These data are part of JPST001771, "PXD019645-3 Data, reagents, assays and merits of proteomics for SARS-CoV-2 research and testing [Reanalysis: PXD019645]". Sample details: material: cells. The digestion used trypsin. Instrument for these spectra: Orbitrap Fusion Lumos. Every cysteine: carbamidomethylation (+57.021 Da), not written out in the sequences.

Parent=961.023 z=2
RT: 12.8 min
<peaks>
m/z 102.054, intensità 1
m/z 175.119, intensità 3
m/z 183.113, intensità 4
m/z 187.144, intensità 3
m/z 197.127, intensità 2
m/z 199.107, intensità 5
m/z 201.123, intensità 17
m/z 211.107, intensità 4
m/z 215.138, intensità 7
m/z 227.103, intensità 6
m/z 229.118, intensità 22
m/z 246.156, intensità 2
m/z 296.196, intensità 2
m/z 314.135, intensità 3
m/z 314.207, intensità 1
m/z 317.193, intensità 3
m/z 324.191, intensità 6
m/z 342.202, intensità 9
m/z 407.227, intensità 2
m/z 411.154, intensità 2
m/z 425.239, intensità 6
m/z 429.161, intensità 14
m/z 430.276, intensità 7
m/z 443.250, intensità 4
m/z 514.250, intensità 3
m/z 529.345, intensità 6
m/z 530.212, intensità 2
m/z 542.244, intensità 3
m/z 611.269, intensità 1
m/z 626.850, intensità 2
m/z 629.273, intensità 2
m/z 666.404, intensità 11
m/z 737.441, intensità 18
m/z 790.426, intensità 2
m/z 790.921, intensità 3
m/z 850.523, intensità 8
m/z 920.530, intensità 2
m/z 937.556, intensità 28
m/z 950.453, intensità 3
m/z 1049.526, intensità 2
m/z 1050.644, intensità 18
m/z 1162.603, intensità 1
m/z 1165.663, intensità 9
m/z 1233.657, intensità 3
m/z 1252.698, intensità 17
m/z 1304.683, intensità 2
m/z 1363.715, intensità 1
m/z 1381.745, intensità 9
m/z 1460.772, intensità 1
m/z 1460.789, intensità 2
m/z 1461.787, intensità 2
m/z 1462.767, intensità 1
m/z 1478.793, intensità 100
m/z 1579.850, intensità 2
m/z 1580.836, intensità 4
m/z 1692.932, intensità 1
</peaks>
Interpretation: EVLTPESDISIAHVLAAR
Est. probability: 99%
Modifications: none | Molecular formula: C84H141N23O28 | Calculated mass: 1920.0316 Da | Cleavages seen: 16 of 17 | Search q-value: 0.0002 | Observed mass: 1920.031 Da | Order not fixed by the main ion series: E1-V2
Fragment ions:
ion	m/z
y14+	1478.793
y9+	937.556
b2+	229.118
y10+	1050.644
y7+	737.441
y12+	1252.698
a2+	201.123
internal PESD	429.161
y6+	666.404
b3+	342.202
y13+	1381.745
y11+	1165.663
y8+	850.523
internal LT	215.138
y4+	430.276
b3-H2O+	324.191
internal PE	227.103
b4-H2O+	425.239
y5+	529.345
internal TP	199.107
b2-H2O+	211.107
b4+	443.250
internal LT-CO	187.144
y1+	175.119
y3+	317.193
internal PESDI	542.244
y15++ iso1	790.921
internal PES	314.135
y15+	1579.850
y12++	626.850
y15++	790.426
y14-H2O+ iso1	1461.787
y2+	246.156
y14-H2O+	1460.789
internal LT-H2O	197.127
y9-NH3+	920.530
internal PESDIS	629.273
a1+	102.054
y16+	1692.932
a3+	314.207